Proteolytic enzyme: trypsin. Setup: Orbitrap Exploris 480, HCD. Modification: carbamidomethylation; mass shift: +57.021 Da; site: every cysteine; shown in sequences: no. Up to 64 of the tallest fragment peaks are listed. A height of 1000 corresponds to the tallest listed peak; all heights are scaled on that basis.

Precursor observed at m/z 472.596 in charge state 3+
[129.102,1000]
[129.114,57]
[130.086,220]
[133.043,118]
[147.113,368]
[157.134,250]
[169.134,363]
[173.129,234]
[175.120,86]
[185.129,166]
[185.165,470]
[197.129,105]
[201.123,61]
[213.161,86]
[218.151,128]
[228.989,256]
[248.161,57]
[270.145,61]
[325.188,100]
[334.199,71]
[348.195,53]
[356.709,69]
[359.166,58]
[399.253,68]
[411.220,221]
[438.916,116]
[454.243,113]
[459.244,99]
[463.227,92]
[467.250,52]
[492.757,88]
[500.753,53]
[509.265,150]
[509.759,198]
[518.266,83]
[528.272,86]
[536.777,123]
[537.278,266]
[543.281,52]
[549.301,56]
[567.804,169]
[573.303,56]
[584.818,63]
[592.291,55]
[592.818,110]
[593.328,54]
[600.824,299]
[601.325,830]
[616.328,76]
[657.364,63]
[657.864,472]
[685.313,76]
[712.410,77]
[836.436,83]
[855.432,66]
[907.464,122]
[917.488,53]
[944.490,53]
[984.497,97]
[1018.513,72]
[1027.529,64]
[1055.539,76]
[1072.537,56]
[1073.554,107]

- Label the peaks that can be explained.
  129.102 (y1-H2O+), 130.086 (y1-NH3+), 147.113 (y1+), 157.134 (a2+), 185.129 (b2+), 248.161 (y2+), 325.188 (internal-PVQ), 411.220 (y12+++), 454.243 (y9++), 509.265 (y10-H2O++), 509.759 (y10-NH3++), 518.266 (y10++), 567.804 (y11++), 584.818 (b12++), 616.328 (y12++), 836.436 (y8+), 907.464 (y9+), 1018.513 (y10-NH3+)

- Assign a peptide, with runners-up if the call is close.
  {"IAPVQAGAHVSHTK": "99%"}